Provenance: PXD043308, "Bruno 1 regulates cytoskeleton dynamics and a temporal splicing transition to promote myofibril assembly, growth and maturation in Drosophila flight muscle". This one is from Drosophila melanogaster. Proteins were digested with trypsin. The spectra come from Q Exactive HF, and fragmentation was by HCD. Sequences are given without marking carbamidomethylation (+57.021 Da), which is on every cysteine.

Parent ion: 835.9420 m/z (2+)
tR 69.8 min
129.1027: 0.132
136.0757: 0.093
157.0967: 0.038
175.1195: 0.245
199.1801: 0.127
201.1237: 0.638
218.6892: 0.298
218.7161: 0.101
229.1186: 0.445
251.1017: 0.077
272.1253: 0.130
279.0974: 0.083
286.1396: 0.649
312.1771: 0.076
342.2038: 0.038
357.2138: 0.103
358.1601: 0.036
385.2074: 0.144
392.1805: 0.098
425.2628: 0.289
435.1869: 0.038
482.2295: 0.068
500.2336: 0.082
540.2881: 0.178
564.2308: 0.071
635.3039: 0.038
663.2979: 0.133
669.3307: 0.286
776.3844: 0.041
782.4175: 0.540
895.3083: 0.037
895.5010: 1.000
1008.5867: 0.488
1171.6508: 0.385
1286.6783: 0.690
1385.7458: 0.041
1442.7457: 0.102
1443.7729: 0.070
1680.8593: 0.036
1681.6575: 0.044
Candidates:
* DLGVDYILLEDLHR: 0.99
PTMs: none
Monoisotopic mass: 1669.8675 Da
Share of listed intensity explained: 89%
Backbone bonds with an ion: 12 of 13
Precursor neutral mass: 1669.869 Da
Order taken from the database: D1-L2
Peaks accounted for: 895.5010 is y_7; 1286.6783 is y_10; 286.1396 is b_3; 201.1237 is a_2; 782.4175 is y_6; 1008.5867 is y_8; 229.1186 is b_2; 1171.6508 is y_9; 425.2628 is y_3; 669.3307 is y_5; 175.1195 is y_1; 540.2881 is y_4; 385.2074 is b_4; 663.2979 is b_6; 129.1027 is int. GV-CO; 272.1253 is int. GVD; 357.2138 is a_4; 392.1805 is int. DYI; 136.0757 is imm. Y; 279.0974 is int. DY; 500.2336 is b_5; 251.1017 is int. DY-CO; 312.1771 is y_2; 482.2295 is b_5-H2O; 1385.7458 is y_11; 776.3844 is b_7; 157.0967 is int. GV; 635.3039 is a_6; 435.1869 is int. GVDY; 358.1601 is int. LED